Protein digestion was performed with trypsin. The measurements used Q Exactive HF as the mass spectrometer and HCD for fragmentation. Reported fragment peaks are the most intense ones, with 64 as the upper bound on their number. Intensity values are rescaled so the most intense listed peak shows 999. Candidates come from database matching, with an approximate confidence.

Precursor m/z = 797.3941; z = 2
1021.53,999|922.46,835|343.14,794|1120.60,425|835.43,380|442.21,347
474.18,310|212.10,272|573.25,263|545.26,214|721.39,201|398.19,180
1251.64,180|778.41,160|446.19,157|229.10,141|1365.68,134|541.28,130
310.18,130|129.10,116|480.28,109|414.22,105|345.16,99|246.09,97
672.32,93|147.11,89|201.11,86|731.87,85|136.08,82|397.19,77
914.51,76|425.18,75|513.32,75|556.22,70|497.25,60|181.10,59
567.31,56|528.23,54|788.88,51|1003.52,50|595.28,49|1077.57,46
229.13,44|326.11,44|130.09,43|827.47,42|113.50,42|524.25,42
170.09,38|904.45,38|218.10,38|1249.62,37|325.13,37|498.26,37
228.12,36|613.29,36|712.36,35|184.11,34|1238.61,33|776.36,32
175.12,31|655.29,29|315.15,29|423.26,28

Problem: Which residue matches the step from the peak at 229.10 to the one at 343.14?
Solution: Taking the difference yields 114.04, in agreement with asparagine (N), residue mass 114.04.

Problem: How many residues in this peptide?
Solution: The peptide has 16 residues.

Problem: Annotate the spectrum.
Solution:
y1-H2O 129.10
y1-NH3 130.09
imm Y 136.08
y1 147.11
internal PN-CO 184.11
a2 201.11
internal PN 212.10
internal NM-CO 218.10
b2 229.10
internal NM 246.09
y2 310.18
a3 315.15
b3-H2O 325.13
b3-NH3 326.11
b3 343.14
internal NMV 345.16
y3 423.26
internal PNMV 442.21
a4 446.19
b4 474.18
y4 480.28
internal PNMVV 541.28
a5 545.26
b5-NH3 556.22
y5 567.31
b5 573.25
b6-NH3 655.29
b6 672.32
y7 721.39
y15 2+ 731.87
y8 778.41
p-NH3 2+ 788.88
y9 835.43
y10-H2O 904.45
y10 922.46
y11-H2O 1003.52
y11 1021.53
y12 1120.60
y13 1251.64
y14 1365.68

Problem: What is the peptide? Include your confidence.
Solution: MPNMVVSGGPGSGLYK
Reliability: near certain
Could also be: none
Looks chimeric with: GTDAGDYSSLNPIQR, 2+, precursor 797.38. Ions: y1 175.12, y4 513.32, y7 827.47, y8 914.51, y9 1077.57, y11 1249.62